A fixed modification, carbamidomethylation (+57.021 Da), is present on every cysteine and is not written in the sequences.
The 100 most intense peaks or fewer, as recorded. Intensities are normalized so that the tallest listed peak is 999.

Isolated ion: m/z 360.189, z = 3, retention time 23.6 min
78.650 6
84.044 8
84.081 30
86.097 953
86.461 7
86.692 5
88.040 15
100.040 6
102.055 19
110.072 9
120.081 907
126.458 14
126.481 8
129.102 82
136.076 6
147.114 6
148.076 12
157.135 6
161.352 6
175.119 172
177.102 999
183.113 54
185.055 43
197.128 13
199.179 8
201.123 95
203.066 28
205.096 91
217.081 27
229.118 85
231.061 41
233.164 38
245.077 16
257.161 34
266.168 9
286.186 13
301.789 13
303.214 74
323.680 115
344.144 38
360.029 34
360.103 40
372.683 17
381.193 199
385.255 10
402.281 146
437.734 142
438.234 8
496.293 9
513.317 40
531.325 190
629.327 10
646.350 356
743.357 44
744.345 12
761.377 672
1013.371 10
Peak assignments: 84.044 is E-H2O immonium, 84.081 is K-NH3 immonium, 86.097 is L/I immonium, 88.040 is D immonium, 102.055 is E immonium, 120.081 is F immonium, 175.119 is y1+, 177.102 is a2+, 201.123 is ID-CO internal, 203.066 is DD-CO internal, 205.096 is b2+, 217.081 is DE-CO internal, 229.118 is ID internal, 231.061 is DD internal, 245.077 is DE internal, 257.161 is y4-H2O++, 266.168 is y4++, 286.186 is y2-NH3+, 303.214 is y2+, 323.680 is y5++, 344.144 is IDD internal, 360.103 is DDE internal, 372.683 is y6-NH3++, 381.193 is y6++, 385.255 is y3-NH3+, 402.281 is y3+, 437.734 is y7++, 438.234 is y7++ 13C, 513.317 is y4-H2O+, 531.325 is y4+, 629.327 is y5-NH3+, 646.350 is y5+, 744.345 is y6-NH3+, 761.377 is y6+
Match: GFIDDEVKR, 0.99
Calculated monoisotopic mass: 1077.5455 Da
Intensity explained: 93%
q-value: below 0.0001
Source protein: Adenylate kinase (ADK1, A0A8S9A1C4)
Location: 2-10
Organism: Sordaria macrospora

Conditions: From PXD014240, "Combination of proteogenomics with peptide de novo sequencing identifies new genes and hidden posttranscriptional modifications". This sample is of Sordaria macrospora origin. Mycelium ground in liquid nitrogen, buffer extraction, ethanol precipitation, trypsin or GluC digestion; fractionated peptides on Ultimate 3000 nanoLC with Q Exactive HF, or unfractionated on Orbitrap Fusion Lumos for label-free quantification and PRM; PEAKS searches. Sample details: strain: R19027 (wild type); genotype: wild type; genome: PRJNA391581; material: mycelium; time: 7 days; medium: BMM liquid medium; method: trypsin digestion, pH 8. The digest was prepared with trypsin.